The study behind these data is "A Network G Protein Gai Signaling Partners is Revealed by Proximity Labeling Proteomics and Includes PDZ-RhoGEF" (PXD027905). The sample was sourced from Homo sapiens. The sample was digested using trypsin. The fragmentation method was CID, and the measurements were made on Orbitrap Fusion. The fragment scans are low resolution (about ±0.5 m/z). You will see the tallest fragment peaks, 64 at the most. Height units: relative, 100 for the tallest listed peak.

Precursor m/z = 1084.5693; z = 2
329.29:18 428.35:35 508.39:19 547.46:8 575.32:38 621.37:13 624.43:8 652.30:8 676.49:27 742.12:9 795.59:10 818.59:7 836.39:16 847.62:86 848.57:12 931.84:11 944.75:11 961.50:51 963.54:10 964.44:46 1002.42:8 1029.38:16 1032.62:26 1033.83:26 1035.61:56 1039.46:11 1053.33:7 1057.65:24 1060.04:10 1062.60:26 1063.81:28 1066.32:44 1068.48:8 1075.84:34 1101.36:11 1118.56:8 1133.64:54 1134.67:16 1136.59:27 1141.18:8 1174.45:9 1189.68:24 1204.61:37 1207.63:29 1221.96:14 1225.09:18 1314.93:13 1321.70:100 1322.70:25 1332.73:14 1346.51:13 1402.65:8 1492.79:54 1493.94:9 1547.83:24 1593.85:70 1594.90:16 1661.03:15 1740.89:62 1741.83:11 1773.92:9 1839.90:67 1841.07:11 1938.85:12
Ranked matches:
- [TMT6plex]-VVFTC[Carbamidomethyl]QATANPEILGYR - 0.99
Modified residues: a TMT 6/10/11-plex tag on the N-terminus and carbamidomethylation on C5; Molecular formula: C94[13C]4H155N24[15N]O28S; Theoretical neutral mass: 2167.1299 Da; Protein's organism: Homo sapiens; Residues whose order the peaks leave open: P11-E12, G15-R17
Interpreted peaks: {"329.29": "b1", "428.35": "b2", "508.39": "y4", "547.46": "a3", "575.32": "b3", "621.37": "y5", "676.49": "b4", "818.59": "b5-H2O", "836.39": "b5", "847.62": "y7", "848.57": "y7 M+1", "961.50": "y8", "964.44": "b6", "1032.62": "y9", "1035.61": "b7", "1075.84": "prec-H2O²⁺", "1118.56": "b8-H2O", "1133.64": "y10", "1134.67": "y10 M+1", "1136.59": "b8", "1189.68": "b9-H2O", "1204.61": "y11", "1207.63": "b9", "1321.70": "b10", "1322.70": "b10 M+1", "1332.73": "y12", "1492.79": "y13", "1493.94": "y13 M+1", "1547.83": "b12", "1593.85": "y14", "1594.90": "y14 M+1", "1661.03": "b13", "1740.89": "y15", "1741.83": "y15 M+1", "1773.92": "b14", "1839.90": "y16", "1841.07": "y16 M+1"}